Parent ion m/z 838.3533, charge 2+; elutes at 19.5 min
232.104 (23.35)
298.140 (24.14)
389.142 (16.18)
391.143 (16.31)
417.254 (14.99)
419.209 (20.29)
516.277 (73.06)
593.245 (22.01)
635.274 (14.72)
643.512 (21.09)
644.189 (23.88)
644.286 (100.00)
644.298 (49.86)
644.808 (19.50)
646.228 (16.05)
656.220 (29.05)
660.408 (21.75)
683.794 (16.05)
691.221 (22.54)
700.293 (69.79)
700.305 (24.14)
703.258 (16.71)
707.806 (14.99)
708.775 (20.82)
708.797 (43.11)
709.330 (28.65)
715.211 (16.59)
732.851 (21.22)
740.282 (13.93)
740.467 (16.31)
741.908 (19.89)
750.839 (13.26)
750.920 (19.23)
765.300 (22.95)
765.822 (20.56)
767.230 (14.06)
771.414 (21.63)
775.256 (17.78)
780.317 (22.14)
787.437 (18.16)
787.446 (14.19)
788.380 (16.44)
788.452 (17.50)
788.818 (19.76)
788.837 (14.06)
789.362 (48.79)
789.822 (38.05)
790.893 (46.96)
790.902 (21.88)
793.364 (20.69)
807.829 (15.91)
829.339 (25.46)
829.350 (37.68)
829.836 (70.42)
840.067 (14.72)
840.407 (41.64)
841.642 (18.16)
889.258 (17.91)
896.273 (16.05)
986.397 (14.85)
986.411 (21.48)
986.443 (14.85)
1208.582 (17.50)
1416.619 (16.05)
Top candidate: VC[Carbamidomethyl]EPC[Carbamidomethyl]Y[Phospho]EQLNRK
ID confidence: 99%
Calculated monoisotopic mass: 1674.6895 Da; Mass error: +1.5 ppm; Explained intensity: 34%; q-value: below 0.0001; From protein: Hepatocyte growth factor-regulated tyrosine kinase substrate (HGS, O14964); Residues: 211-222; Species: Homo sapiens; Neutral mass: 1674.692 Da; Residues the ladder does not order: P4-C5, E7-L9, N10-R11
Fragment annotation: y3 417.254 | y6 787.446 | y9++ 644.286 | y10 1416.619 | y10++ 708.797 | y11++ 788.818 | b3 389.142 | b5 646.228 | b6 889.258 | b11++ 765.300 | y9-H2O++ 635.274 | y10-NH3++ 700.293 | y11-NH3++ 780.317 | precursor-H3PO4++ 789.362 | precursor-H2O++ 829.350 | precursor-NH3++ 829.836

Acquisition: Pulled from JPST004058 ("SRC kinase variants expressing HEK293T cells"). The sample under study is from Homo sapiens. Conditions of this sample: strain: HEK293T; material: cell lysate; extract: TiO2 phosphopeptide enrichment. Protease: trypsin.